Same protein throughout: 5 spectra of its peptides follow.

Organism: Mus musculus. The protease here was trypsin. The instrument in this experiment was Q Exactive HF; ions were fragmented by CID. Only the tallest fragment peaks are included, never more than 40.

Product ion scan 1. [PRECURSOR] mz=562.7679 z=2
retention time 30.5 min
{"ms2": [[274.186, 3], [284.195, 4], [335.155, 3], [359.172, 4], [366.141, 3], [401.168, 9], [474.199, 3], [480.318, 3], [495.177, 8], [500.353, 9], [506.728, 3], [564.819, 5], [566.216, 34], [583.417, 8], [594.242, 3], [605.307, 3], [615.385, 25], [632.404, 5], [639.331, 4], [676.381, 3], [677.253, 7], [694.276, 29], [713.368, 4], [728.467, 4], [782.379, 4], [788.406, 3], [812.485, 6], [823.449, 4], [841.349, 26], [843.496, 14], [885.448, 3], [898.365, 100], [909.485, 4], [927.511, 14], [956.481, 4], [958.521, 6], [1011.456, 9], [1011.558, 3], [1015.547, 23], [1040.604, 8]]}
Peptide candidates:
1. IIGFQAC(+57.02)C(+57.02)R [very strong]
Ions assigned:
m/z 898.365: y7
m/z 566.216: y4
m/z 694.276: y5
m/z 841.349: y6
m/z 1011.456: y8
m/z 495.177: y3
m/z 677.253: y5-NH3
m/z 284.195: b3
m/z 335.155: y2

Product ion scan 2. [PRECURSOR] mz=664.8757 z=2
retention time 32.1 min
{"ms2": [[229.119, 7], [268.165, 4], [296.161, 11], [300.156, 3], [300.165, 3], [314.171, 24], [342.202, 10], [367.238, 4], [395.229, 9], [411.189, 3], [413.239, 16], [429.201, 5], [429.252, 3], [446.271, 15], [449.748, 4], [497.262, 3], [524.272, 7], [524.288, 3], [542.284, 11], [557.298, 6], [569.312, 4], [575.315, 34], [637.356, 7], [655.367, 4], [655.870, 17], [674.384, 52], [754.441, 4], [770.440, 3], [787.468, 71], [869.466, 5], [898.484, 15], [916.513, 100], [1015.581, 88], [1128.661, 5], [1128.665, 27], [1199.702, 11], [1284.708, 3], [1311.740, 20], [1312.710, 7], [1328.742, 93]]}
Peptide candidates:
1. EAIVELVENGKK [very strong]
Ions assigned:
m/z 916.513: y8
m/z 1328.742: precursor
m/z 1015.581: y9
m/z 787.468: y7
m/z 674.384: y6
m/z 575.315: y5
m/z 314.171: b3
m/z 655.870: precursor-H2O²⁺
m/z 413.239: b4
m/z 446.271: y4
m/z 296.161: b3-H2O
m/z 542.284: b5
m/z 1199.702: y11
m/z 342.202: int IVE
m/z 395.229: b4-H2O
m/z 637.356: b6-H2O
m/z 524.272: b5-H2O
m/z 229.119: int VE
m/z 557.298: y5-H2O
m/z 1128.661: y10
m/z 754.441: b7
m/z 655.367: b6
m/z 770.440: y7-NH3
m/z 300.165: int NGK

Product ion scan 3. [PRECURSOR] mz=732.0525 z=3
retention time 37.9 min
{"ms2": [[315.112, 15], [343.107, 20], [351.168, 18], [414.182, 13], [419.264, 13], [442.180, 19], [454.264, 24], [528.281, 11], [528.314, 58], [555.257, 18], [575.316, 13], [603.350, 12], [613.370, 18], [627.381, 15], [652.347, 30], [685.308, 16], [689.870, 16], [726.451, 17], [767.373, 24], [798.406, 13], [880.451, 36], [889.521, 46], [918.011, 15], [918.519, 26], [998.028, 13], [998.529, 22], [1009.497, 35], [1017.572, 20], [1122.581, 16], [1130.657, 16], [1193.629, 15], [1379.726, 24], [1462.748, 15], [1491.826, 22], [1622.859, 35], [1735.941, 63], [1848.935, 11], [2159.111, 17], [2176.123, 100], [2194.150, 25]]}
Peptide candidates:
1. QAC(+57.02)VLMIK(+57.02)ALELDSNLYR [strong]
Ions assigned:
m/z 1735.941: y14
m/z 880.451: y7
m/z 1009.497: y8
m/z 1622.859: y13
m/z 652.347: y5
m/z 918.519: y15²⁺ 13C
m/z 2194.150: precursor
m/z 767.373: y6
m/z 998.529: y16²⁺ 13C
m/z 1491.826: y12
m/z 343.107: b3-NH3
m/z 442.180: b4-NH3
m/z 555.257: b5-NH3
m/z 1122.581: y9
m/z 689.870: y11²⁺
m/z 685.308: b6-H2O
m/z 1193.629: y10
m/z 918.011: y15²⁺
m/z 798.406: b7-H2O
m/z 998.028: y16²⁺
m/z 528.281: b9-NH3²⁺

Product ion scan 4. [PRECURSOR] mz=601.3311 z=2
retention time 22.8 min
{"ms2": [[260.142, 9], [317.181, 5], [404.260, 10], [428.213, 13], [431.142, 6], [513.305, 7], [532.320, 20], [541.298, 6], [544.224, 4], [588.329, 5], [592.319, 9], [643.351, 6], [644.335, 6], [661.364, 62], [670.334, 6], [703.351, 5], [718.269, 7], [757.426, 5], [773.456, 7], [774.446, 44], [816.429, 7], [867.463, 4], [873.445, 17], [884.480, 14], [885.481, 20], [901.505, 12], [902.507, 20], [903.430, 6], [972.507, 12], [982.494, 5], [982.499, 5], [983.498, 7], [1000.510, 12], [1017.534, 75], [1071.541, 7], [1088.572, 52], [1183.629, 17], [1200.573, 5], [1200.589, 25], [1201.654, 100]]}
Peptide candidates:
1. LADQLEQTKR [very strong]
Ions assigned:
m/z 1201.654: precursor
m/z 1017.534: y8
m/z 661.364: y5
m/z 1088.572: y9
m/z 774.446: y6
m/z 532.320: y4
m/z 885.481: y7-NH3
m/z 902.507: y7
m/z 428.213: b4
m/z 1000.510: y8-NH3
m/z 404.260: y3
m/z 592.319: precursor-H2O²⁺
m/z 1071.541: y9-NH3
m/z 513.305: a5
m/z 541.298: b5
m/z 644.335: y5-NH3
m/z 670.334: b6
m/z 643.351: y5-H2O
m/z 757.426: y6-NH3

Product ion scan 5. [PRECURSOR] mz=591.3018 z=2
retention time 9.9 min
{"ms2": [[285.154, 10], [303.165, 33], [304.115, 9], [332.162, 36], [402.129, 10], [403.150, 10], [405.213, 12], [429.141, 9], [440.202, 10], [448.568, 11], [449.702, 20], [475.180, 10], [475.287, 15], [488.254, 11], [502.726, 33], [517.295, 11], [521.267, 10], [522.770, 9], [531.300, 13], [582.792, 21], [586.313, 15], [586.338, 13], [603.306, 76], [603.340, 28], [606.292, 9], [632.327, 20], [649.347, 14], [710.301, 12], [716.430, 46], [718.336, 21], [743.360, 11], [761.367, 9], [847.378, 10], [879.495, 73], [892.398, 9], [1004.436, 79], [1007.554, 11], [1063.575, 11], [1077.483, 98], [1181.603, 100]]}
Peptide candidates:
1. C(+71.04)QYLQAEKK [strong]
Ions assigned:
m/z 1181.603: precursor
m/z 879.495: y7
m/z 716.430: y6
m/z 603.340: y5
m/z 582.792: precursor-NH3²⁺
m/z 475.287: y4
m/z 586.313: y5-NH3
m/z 405.213: int QYL
m/z 1007.554: y8

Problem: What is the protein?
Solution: Myosin-9 (Myh9, Q8VDD5).